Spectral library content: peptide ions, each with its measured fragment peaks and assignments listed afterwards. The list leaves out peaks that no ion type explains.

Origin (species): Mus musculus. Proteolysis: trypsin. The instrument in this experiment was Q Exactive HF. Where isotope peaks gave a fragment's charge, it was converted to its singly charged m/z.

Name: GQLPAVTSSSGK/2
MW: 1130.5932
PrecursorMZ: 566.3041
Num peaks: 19
84.044 5 Imm-Q-NH3
84.081 9 Imm-K-NH3
86.096 18 Imm-L/I
129.102 13 y1-H2O
130.086 3 y1-NH3
141.102 8 int PA-CO
147.113 7 y1
169.060 33 b2-NH3
169.097 15 int PA
186.087 100 b2
204.134 15 y2
268.165 5 int PAV
299.171 8 b3
378.197 6 y4
465.230 8 y5
647.335 4 y7-H2O
665.345 14 y7
736.381 11 y8
833.435 62 y9
Reliability: high, 99%

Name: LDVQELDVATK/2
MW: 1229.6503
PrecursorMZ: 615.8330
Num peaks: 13
86.096 100 Imm-L/I
101.071 19 Imm-Q
129.102 22 y1-H2O
147.112 25 y1
201.123 33 a2
229.118 75 b2
248.160 18 y2
319.196 26 y3
418.264 29 y4
533.291 20 y5
646.375 27 y6
775.420 45 y7
885.464 19 y8-H2O
Reliability: high, 99%

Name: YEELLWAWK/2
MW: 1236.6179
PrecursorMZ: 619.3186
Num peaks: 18
86.096 44 Imm-L/I
129.102 6 y1-H2O
130.086 6 y1-NH3
136.075 100 Imm-Y
147.112 9 y1
159.091 14 Imm-W
243.133 6 int EL
258.122 4 int WA
265.117 42 a2
293.112 15 b2
300.169 4 int LW
333.191 17 y2
372.174 4 int EEL
404.226 13 y3
422.153 7 b3
590.306 10 y4
703.388 6 y5
945.506 7 y7
Reliability: high, 99%

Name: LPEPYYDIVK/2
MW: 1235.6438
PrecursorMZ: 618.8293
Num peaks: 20
86.096 77 Imm-L/I
129.102 21 y1-H2O
130.086 17 y1-NH3
136.075 43 Imm-Y
147.112 26 y1
183.149 37 a2
199.107 67 int PE-CO
211.143 32 b2
227.102 50 int PE
233.127 12 int PY-CO
246.180 8 y2
261.123 12 int PY
340.185 9 b3
359.264 11 y3
474.288 10 y4
539.212 45 int PYYD
637.349 22 y5
652.291 16 int PYYDI
800.408 11 y6
897.468 100 y7
Reliability: high, 99%